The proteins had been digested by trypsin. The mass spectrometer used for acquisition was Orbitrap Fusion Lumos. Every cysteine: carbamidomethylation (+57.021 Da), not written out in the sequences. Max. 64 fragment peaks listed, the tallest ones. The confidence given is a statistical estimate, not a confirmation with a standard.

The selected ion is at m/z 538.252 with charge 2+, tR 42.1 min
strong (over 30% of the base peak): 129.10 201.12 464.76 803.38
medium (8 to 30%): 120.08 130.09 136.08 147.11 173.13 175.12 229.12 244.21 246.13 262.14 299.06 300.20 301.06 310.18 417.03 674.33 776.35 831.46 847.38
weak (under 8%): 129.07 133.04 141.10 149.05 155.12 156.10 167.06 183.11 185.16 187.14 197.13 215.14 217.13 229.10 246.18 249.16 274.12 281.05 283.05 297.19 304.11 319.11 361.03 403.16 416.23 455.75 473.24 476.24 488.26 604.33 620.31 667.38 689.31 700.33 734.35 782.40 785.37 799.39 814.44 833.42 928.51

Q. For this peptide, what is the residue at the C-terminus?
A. That is lysine (K).

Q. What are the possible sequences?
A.
1) DIASTDYYK (prob. 0.99)

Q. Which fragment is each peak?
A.
mz,ion
201.12,a2+
129.10,y1-H2O+
847.38,y7+
147.11,y1+
136.08,Imm-Y
130.09,y1-NH3+
229.12,b2+
310.18,y2+
776.35,y6+
473.24,y3+
304.11,internal STD
689.31,y5+
Likely interfering peptide: FPGGIKVDDK/2 at m/z 538.29, with y2+ 262.14, y4+ 476.24, y5+ 604.33, b8+ 814.44, y8+ 831.46, y9+ 928.51